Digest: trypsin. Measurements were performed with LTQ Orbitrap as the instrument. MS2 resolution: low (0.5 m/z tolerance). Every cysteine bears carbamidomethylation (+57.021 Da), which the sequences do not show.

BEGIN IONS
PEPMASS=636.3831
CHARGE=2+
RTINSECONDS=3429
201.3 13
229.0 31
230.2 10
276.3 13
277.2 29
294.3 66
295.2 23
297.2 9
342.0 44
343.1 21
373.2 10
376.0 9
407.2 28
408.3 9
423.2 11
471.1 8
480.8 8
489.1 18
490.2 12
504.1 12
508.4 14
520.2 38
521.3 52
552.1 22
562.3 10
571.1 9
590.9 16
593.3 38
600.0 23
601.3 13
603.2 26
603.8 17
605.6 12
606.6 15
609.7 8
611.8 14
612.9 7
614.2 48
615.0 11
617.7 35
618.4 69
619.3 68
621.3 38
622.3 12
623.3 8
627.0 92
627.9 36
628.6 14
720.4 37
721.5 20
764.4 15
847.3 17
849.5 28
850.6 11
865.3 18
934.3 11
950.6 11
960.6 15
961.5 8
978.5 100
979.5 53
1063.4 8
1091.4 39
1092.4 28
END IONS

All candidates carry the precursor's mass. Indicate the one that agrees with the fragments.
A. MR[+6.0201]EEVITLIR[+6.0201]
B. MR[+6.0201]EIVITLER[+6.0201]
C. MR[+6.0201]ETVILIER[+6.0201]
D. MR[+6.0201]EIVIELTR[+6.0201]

It is A, MR[+6.0201]EEVITLIR[+6.0201]. Match counts for b and y ions: 14 for A, 7 for B, 8 for C and 7 for D.

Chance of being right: 0.99
Ions assigned: 978.5 [y8], 627.0 [precursor-H2O++], 294.3 [y2], 979.5 [y8 13C], 1091.4 [b9], 621.3 [y5], 720.4 [y6], 277.2 [y2-NH3 or b2-NH3], 1092.4 [b9 13C], 407.2 [y3], 849.5 [y7], 552.1 [b4], 721.5 [y6 13C], 865.3 [b7], 847.3 [b7-H2O], 764.4 [b6], 508.4 [y4], 622.3 [y5 13C], 423.2 [b3], 850.6 [y7 13C], 408.3 [y3 13C], 1063.4 [a9]